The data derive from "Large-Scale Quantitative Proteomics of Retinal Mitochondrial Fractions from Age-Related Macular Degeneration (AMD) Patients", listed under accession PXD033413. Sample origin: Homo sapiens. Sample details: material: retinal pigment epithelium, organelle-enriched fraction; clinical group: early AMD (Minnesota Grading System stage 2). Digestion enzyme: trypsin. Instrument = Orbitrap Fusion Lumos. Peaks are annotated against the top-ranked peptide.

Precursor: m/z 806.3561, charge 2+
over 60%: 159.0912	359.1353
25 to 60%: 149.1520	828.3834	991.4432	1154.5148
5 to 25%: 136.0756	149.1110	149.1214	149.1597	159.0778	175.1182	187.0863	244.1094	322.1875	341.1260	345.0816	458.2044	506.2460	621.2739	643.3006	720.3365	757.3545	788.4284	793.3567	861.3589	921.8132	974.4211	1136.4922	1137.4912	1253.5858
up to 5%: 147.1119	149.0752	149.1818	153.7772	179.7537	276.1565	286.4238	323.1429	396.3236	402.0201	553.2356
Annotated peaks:
m/z 147.1119: y1
m/z 276.1565: y2
m/z 506.2460: y4
m/z 643.3006: y5
m/z 757.3545: y6
m/z 828.3834: y7
m/z 991.4432: y8
m/z 1154.5148: y9
m/z 1253.5858: y10
m/z 720.3365: y11 2+
m/z 359.1353: b3
m/z 458.2044: b4
m/z 621.2739: b5
m/z 974.4211: y8-NH3
m/z 1136.4922: y9-H2O
m/z 1137.4912: y9-NH3
m/z 341.1260: b3-H2O
m/z 244.1094: int GW
m/z 136.0756: imm. Y
m/z 159.0912: imm. W
Top candidate: DGWVYYANHTEEK
Estimated confidence: 99%
Modifications: none
Precursor error: -1.5 ppm
Explained intensity: 69%
Bonds covered: 10 of 12
From protein: WW domain-containing oxidoreductase (WWOX, Q9NZC7)
Location: 29-41
Residues the ladder does not order: D1-G2, T10-E11